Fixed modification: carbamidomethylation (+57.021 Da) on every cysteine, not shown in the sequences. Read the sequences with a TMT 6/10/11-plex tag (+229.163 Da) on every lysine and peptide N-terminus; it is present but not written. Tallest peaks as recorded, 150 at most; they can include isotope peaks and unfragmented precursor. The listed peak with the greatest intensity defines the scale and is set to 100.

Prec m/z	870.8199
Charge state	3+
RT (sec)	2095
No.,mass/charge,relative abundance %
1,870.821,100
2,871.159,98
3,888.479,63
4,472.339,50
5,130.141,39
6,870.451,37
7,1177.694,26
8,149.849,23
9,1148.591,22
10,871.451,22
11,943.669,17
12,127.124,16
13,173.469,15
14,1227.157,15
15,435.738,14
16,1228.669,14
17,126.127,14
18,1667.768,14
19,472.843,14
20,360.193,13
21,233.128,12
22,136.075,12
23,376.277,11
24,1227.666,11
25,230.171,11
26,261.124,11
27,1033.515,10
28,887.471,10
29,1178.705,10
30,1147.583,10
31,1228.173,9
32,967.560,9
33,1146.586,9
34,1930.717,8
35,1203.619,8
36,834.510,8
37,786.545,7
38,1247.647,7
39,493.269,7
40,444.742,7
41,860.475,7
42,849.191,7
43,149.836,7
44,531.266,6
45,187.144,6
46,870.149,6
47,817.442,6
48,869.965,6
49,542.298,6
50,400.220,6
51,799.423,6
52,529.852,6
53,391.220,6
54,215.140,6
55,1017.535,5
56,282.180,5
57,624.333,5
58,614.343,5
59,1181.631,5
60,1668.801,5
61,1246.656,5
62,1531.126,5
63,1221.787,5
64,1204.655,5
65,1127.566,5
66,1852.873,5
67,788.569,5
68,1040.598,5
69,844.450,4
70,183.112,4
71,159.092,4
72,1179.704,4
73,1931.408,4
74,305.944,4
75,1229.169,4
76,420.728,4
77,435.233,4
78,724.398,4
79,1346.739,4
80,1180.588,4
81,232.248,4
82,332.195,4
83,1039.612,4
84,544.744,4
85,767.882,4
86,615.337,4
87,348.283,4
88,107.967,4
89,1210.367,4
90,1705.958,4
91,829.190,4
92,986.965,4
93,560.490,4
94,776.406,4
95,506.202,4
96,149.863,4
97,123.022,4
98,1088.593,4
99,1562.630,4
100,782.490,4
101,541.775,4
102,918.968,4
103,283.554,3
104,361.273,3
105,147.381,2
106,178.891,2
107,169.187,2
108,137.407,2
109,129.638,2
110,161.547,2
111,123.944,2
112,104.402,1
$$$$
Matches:
1. DGEPLEYLGWYDPLKK (0.90)
Mods: only the fixed ones; Formula: C115[13C]12H191N22[15N]3O33; Calculated monoisotopic mass: 2609.4350 Da; Share of listed intensity explained: 40%; Bond coverage: 7 of 15; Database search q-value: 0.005; From protein: 30S ribosomal protein S16, chloroplastic (CHLRE_12g494450v5, A8JDN8); Protein positions: 64-79; Observed mass: 2609.438 Da
Ion assignments:
376.277: y1+
943.669: y4+
472.339: y4++
529.852: y5++
1040.598: y13++
531.266: b3+
1033.515: b7+
1146.586: b8+
1203.619: b9+
1667.768: b12+
870.821: parent+++
136.075: Y immonium
159.092: W immonium
230.171: cleaved tag
126.127: tag reporter
127.124: tag reporter
130.141: tag reporter
472.843: y4++ 13C
871.159: parent+++ 13C
1147.583: b8+ 13C

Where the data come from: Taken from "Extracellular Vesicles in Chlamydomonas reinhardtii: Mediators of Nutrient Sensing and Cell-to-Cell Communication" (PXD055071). The sample derives from Chlamydomonas reinhardtii. Sample details: material: extracellular vesicles from culture medium. The protein sample was treated with trypsin for digestion. Fragmentation was carried out by HCD, with Orbitrap Fusion as the instrument.